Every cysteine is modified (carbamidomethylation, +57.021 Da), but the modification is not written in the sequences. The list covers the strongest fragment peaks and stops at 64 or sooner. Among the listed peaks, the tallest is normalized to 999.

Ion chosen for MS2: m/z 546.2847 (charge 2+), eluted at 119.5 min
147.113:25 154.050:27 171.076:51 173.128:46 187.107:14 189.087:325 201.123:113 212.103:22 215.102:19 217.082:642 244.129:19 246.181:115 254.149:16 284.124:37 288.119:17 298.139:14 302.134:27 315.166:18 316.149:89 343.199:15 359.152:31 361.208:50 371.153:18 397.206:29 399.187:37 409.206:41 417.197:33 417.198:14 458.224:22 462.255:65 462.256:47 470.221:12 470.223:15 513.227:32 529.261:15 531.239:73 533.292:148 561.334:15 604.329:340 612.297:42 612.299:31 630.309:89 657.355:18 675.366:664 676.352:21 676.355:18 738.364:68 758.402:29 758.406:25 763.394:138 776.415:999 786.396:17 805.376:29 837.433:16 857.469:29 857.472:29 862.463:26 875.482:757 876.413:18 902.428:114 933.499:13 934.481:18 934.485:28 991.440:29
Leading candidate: SEVTAAATDVK
Probability correct: 0.99
Not ruled out: n/a
Modifications: none | Calculated monoisotopic mass: 1090.5506 Da | Mass error: +3.9 ppm | Matched intensity: 80% | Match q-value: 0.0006 | From protein: Phosphoenolpyruvate carboxykinase [GTP] (pckG, A0A6N2S620) | Position in protein: 447-457 | Species: Schaalia odontolytica | Cleavage: one end was not made by the enzyme | Stretches of unproven order: S1-E2
Peak labels:
| m/z | ion |
|---|---|
| 147.113 | y1 |
| 173.128 | internal VT-CO |
| 187.107 | internal DV-CO |
| 189.087 | a2 |
| 201.123 | internal VT |
| 215.102 | internal DV |
| 217.082 | b2 |
| 244.129 | internal TAA |
| 246.181 | y2 |
| 288.119 | internal ATD |
| 298.139 | b3-H2O |
| 315.166 | internal TAAA |
| 316.149 | b3 |
| 343.199 | y3-H2O |
| 361.208 | y3 |
| 399.187 | b4-H2O |
| 417.198 | b4 |
| 462.256 | y4 |
| 470.223 | b5-H2O |
| 533.292 | y5 |
| 604.329 | y6 |
| 612.299 | b7-H2O |
| 630.309 | b7 |
| 657.355 | y7-H2O |
| 675.366 | y7 |
| 758.406 | y8-H2O |
| 776.415 | y8 |
| 857.472 | y9-H2O |
| 875.482 | y9 |

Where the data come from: Biological source: Schaalia odontolytica. The study asks how association with the ultrasmall epibiont Saccharibacteria (TM7) changes its host bacterium Schaalia odontolytica XH001 and its ability to induce periodontal inflammation. Cell wall proteomes of XH001 cultures with and without the TM7 epibiont (5 biological replicates each) were compared by nanoLC-MS/MS. Sample details: material: cell wall; medium: brain heart infusion (BHI) broth; time: 24 h growth; extract: mutanolysin-released cell wall proteins. The proteins were cleaved with trypsin. The data come from Orbitrap Fusion.